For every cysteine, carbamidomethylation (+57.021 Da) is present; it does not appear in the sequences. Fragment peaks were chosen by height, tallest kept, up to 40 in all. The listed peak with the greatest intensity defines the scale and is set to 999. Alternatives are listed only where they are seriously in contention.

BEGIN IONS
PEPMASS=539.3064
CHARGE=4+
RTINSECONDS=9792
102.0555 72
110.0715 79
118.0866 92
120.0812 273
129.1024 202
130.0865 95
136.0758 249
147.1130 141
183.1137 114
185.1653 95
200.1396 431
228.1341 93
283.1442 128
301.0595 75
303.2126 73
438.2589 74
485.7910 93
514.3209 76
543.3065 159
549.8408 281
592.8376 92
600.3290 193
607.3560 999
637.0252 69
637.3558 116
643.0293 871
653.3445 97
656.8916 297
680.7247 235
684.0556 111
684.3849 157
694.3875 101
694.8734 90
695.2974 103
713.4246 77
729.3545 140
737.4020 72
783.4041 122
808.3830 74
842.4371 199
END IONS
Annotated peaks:
- 147.1130: y(1) +K
- 303.2126: y(2) +R
- 514.3209: y(9) 2+
- 549.8408: y(10) 2+ +A
- 607.3560: y(11) 2+ +D
- 656.8916: y(12) 2+ +V
- 438.2589: y(12) 3+
- 713.4246: y(13) 2+ +L
- 643.0293: y(17) 3+
- 680.7247: y(18) 3+ +L
- 228.1341: b(2) +NL
- 729.3545: b(6)
- 842.4371: b(7) +L
- 129.1024: y(1)-H2O
- 130.0865: y(1)-NH3
- 200.1396: a(2)
- 102.0555: imm(E)
Match: NLSREELVDALRAAVVDRK
Confidence: 0.99
Mods: none; Molecular formula: C91H160N30O30; Calculated mass: 2153.1917 Da; Precursor error: +2.2 ppm; Matched intensity: 61%; Backbone bonds with an ion: 9 of 18; Organism: Homo sapiens; Measured neutral mass: 2153.196 Da; Stretches of unproven order: S3-E6, L11-D17

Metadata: Sample species: Homo sapiens. The sample: method: Q Exactive, LC-MS/MS. Protease for the digest: trypsin. Acquired with HCD fragmentation.